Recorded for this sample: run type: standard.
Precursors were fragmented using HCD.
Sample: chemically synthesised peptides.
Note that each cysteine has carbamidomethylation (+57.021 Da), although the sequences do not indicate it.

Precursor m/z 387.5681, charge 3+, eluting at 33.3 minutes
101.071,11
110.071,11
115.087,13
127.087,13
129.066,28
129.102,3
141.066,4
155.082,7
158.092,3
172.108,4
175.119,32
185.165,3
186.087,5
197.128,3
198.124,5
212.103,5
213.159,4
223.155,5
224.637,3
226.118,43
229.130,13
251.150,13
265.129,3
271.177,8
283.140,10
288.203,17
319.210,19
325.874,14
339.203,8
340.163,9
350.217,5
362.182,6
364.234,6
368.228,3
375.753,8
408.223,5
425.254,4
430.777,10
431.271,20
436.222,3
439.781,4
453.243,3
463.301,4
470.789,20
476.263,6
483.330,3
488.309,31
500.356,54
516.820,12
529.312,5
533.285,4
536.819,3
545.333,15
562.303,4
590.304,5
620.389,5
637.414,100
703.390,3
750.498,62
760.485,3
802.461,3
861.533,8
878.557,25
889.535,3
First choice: AGGPQLHLVIR
Reliability: 99%
PTMs: none; Molecular formula: C52H89N17O13; Backbone bonds with an ion: 9 of 10; Residues the ladder does not order: L8-V9
Fragment annotation:
- 175.119: y1+
- 288.203: y2+
- 500.356: y4+
- 637.414: y5+
- 319.210: y5++
- 750.498: y6+
- 375.753: y6++
- 878.557: y7+
- 439.781: y7++
- 488.309: y8++
- 325.874: y8+++
- 516.820: y9++
- 545.333: y10++
- 129.066: b2+
- 186.087: b3+
- 283.140: b4+
- 271.177: y2-NH3+
- 483.330: y4-NH3+
- 620.389: y5-NH3+
- 861.533: y7-NH3+
- 431.271: y7-NH3++
- 536.819: y10-NH3++
- 265.129: b4-H2O+
- 101.071: a2+
- 158.092: a3+
- 127.087: int GP-CO
- 155.082: int GP
- 185.165: int LV-CO
- 198.124: int PQ-CO
- 212.103: int GGP
- 213.159: int LV
- 223.155: int LH-CO
- 226.118: int PQ
- 251.150: int LH
- 339.203: int PQL
- 340.163: int GGPQ
- 350.217: int HLV
- 364.234: int LHL
- 463.301: int LHLV
- 476.263: int PQLH
- 110.071: H immonium